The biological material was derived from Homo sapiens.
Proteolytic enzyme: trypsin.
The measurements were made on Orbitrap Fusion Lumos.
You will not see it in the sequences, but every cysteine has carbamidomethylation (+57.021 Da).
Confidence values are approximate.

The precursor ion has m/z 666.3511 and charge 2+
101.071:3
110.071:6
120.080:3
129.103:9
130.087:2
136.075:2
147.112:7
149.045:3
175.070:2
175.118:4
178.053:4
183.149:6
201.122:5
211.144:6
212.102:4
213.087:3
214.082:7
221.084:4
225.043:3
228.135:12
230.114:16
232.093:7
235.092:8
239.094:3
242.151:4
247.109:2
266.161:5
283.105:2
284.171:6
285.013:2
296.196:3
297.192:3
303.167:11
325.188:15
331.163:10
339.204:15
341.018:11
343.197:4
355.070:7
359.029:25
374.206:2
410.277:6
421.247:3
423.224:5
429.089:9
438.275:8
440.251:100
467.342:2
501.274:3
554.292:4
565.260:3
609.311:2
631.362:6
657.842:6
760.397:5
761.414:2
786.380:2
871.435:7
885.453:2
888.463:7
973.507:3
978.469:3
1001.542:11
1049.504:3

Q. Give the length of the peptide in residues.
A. 12 residues in total.

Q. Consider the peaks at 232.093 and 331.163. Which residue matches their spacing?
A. gap=99.070; residue=valine (V); residue mass=99.068

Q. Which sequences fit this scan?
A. SSGVIQESFLHK
Posterior probability: 0.99

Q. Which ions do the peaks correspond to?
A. 147.112 -> y1+ | 284.171 -> y2+ | 631.362 -> y5+ | 760.397 -> y6+ | 888.463 -> y7+ | 1001.542 -> y8+ | 501.274 -> y8++ | 175.070 -> b2+ | 232.093 -> b3+ | 331.163 -> b4+ | 129.103 -> y1-H2O+ | 130.087 -> y1-NH3+ | 266.161 -> y2-H2O+ | 871.435 -> y7-NH3+ | 214.082 -> b3-H2O+ | 554.292 -> b6-H2O+ | 303.167 -> a4+ | 657.842 -> prec-NH3++ | 101.071 -> imm. Q | 110.071 -> imm. H | 120.080 -> imm. F